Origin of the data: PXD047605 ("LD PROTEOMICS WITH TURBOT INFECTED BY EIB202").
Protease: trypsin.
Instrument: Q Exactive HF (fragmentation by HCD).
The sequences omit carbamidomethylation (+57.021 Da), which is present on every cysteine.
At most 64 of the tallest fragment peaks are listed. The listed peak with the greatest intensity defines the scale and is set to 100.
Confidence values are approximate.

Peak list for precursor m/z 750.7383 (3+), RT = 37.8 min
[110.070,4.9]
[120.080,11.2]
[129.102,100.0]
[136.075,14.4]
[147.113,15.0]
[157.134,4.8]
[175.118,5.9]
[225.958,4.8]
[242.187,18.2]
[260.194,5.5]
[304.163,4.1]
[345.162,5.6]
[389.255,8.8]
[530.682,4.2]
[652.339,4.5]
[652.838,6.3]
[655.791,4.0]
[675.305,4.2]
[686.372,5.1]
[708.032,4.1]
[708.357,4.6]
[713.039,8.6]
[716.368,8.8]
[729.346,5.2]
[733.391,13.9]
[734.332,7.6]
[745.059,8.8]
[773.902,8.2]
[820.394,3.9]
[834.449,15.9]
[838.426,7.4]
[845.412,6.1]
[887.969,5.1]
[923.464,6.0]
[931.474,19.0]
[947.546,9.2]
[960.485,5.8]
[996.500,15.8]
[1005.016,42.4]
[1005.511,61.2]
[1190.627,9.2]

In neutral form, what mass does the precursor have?
From (m/z − 1.00728) × 3 we get 2249.193 Da.

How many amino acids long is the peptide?
20 residues long.

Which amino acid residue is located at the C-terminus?
It is lysine (K).

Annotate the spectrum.
120.080: imm. F | 129.102: y1-H2O | 147.113: y1 | 242.187: b2 | 260.194: y2 | 389.255: b3 | 652.339: b11++ | 652.838: b11++ iso1 | 713.039: y19+++ | 745.059: precursor-NH3+++ | 773.902: y14++ | 834.449: y8 | 838.426: y15++ | 887.969: y16++ | 931.474: y17++ | 947.546: y9 | 960.485: b17++ | 996.500: y18-NH3++ | 1005.016: y18++ | 1005.511: y18++ iso1 | 1190.627: y11

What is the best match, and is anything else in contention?
1) LKFSVENNKDQLTSVSEALK - 99%